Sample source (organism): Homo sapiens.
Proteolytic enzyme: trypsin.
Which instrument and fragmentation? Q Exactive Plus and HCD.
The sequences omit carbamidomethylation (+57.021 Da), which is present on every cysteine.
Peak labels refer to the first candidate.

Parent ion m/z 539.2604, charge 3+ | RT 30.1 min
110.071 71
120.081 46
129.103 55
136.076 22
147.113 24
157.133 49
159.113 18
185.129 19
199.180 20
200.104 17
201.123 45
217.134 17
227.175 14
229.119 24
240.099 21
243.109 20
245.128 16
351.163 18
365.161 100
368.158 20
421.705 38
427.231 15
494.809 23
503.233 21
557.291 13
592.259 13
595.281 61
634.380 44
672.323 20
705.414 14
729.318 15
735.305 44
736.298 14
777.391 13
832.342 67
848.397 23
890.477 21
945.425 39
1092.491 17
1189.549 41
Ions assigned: 147.113: y1+ +K, 557.291: y4+ +CHL, 672.323: y5+ +D, 832.342: y6+ +C, 945.425: y7+ +I, 1092.491: y8+ +F, 1189.549: y9+ +P, 595.281: y9++, 185.129: b2+ +LA, 427.231: b4+ +QN, 129.103: y1-H2O+, 157.133: a2+, 200.104: int(AQ), 217.134: int(PF-CO), 243.109: int(QN), 245.128: int(PF), 110.071: imm. H, 120.081: imm. F
ID: LAQNPFICDCHLK [0.99]
Elemental formula: C70H110N20O20S2
Monoisotopic mass: 1614.7647 Da
Error: -3.3 ppm
Share of listed intensity explained: 51%
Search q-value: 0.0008
Cleavage: one end was not made by the enzyme
Order not fixed by the main ion series: L1-A2, Q3-N4, C10-L12